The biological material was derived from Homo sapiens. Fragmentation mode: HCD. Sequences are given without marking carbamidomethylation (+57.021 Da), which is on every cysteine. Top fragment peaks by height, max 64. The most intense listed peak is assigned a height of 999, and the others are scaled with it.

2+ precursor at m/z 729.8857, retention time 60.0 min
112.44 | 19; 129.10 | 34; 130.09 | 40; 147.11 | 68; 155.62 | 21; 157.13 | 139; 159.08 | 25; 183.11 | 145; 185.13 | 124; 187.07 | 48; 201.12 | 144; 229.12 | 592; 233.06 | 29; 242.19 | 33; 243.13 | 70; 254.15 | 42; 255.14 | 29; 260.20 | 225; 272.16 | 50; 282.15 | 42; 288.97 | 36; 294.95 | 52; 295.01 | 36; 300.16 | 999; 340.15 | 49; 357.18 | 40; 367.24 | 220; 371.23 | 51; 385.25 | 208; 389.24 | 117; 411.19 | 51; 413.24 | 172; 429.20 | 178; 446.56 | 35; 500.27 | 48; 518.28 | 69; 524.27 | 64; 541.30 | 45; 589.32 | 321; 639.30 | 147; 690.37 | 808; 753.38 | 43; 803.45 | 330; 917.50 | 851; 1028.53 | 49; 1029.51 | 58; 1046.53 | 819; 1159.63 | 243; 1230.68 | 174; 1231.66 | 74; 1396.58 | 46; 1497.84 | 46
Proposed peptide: LDALENLTAEELK
Probability correct: 0.99
Calculated mass: 1457.7613 Da; Error: -3.1 ppm; Matched intensity: 86%; Cleavages seen: 11 of 12; Species: Homo sapiens; Neutral mass: 1457.757 Da; Residues whose order the peaks leave open: L1-D2
Identified fragments:
ion	m/z
y1-H2O+	129.10
y1-NH3+	130.09
y1+	147.11
internal AL-CO	157.13
internal DA-CO	159.08
internal AL	185.13
internal DA	187.07
a2+	201.12
b2+	229.12
y2-H2O+	242.19
internal LE	243.13
y2+	260.20
a3+	272.16
b3-H2O+	282.15
b3+	300.16
internal LEN	357.18
y3-H2O+	371.23
a4+	385.25
y3+	389.24
b4+	413.24
internal DALE	429.20
y4-H2O+	500.27
y4+	518.28
b5-H2O+	524.27
y5+	589.32
b6-NH3+	639.30
y6+	690.37
y7+	803.45
y8+	917.50
y9-H2O+	1028.53
y9-NH3+	1029.51
y9+	1046.53
y10+	1159.63